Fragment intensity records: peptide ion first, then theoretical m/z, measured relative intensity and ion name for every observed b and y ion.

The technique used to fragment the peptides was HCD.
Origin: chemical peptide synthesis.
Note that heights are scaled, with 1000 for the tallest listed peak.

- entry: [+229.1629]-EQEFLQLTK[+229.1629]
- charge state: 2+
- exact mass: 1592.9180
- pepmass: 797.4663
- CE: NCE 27
359.213/830 <b1>
376.276/1000 <y1>
477.323/890 <y2>
487.271/410 <b2>
590.407/580 <y3>
616.314/750 <b3>
718.466/580 <y4>
763.382/640 <b4>
831.550/500 <y5>
876.466/600 <b5>
978.619/380 <y6>
1004.525/440 <b6>
1107.661/190 <y7>
1117.609/300 <b7>
1235.720/190 <y8>

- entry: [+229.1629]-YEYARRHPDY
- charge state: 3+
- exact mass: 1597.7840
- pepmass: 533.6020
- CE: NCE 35
182.081/154 <y1>
297.108/231 <y2>
394.161/1000 <y3>
456.742/231 <b5++>
457.733/385 <y7++>
522.276/1000 <b2>
531.220/154 <y4>
534.793/769 <b6++>
539.265/769 <y8++>
603.323/77 <b7++>
685.339/231 <b3>

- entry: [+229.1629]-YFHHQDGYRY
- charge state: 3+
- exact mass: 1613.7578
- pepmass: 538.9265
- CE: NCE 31
182.081/60 <y1>
338.182/20 <y2>
339.184/20 <b3++>
393.234/150 <b1>
407.714/130 <b4++>
469.709/430 <y7++>
471.743/90 <b5++>
529.256/130 <b6++>
540.302/440 <b2>
557.767/30 <b7++>
558.267/330 <y4>
639.299/30 <b8++>
673.294/360 <y5>
677.361/1000 <b3>
801.353/740 <y6>
814.420/50 <b4>
938.411/160 <y7>

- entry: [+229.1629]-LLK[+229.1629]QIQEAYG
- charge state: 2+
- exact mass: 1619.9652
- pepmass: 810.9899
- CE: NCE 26
239.103/20 <y2>
343.254/60 <b1>
456.338/40 <b2>
527.873/110 <b5++>
567.241/10 <y5>
591.902/220 <b6++>
656.424/610 <b7++>
691.942/1000 <b8++>
773.474/890 <b9++>
813.596/30 <b3>
941.655/30 <b4>
1054.739/70 <b5>
1165.641/50 <y8>
1182.797/30 <b6>
1278.725/70 <y9>
1382.877/20 <b8>

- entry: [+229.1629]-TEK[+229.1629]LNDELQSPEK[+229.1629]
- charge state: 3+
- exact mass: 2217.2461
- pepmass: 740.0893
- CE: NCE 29
301.689/143 <y3++>
376.276/286 <y1>
580.340/1000 <b6++>
602.371/714 <y3>
644.861/571 <b7++>
689.403/428 <y4>
701.403/571 <b8++>
765.432/714 <b9++>
808.948/428 <b10++>
817.462/143 <y5>

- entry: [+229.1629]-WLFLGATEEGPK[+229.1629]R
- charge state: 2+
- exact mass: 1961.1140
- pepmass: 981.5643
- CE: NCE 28
175.119/250 <y1>
416.250/600 <b1>
529.334/610 <b2>
629.430/70 <y3>
643.867/70 <y10++>
676.402/640 <b3>
686.451/1000 <y4>
717.401/60 <y11++>
773.943/140 <y12++>
789.486/670 <b4>
815.494/400 <y5>
846.508/240 <b5>
894.508/120 <b12++>
917.545/250 <b6>
944.536/160 <y6>
1018.592/90 <b7>
1045.584/170 <y7>
1116.621/120 <y8>
1147.635/180 <b8>
1173.642/450 <y9>
1276.677/330 <b9>
1286.727/160 <y10>
1433.795/260 <y11>
1546.879/160 <y12>

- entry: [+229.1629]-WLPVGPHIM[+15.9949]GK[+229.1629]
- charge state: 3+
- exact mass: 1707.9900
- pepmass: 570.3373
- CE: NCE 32
290.670/20 <y3++>
347.212/50 <y4++>
376.276/110 <y1>
415.741/70 <y5++>
416.250/160 <b1>
433.297/360 <y2>
464.268/160 <y6++>
492.779/150 <y7++>
508.798/1000 <b7++>
529.334/380 <b2>
542.313/20 <y8++>
565.340/310 <b8++>
580.333/390 <y3>
590.839/230 <y9++>
626.386/30 <b3>
638.857/100 <b9++>
647.381/90 <y10++>
667.368/10 <b10++>
693.417/210 <y4>
725.455/220 <b4>
782.476/550 <b5>
830.476/50 <y5>
879.529/30 <b6>
927.528/10 <y6>
984.550/20 <y7>
1016.588/50 <b7>
1180.671/10 <y9>

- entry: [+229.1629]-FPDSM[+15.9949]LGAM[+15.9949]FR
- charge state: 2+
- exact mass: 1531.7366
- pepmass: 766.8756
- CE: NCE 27
175.119/71 <y1>
377.239/1000 <b1>
589.318/500 <b3>
944.433/143 <y8>
1156.513/143 <y10>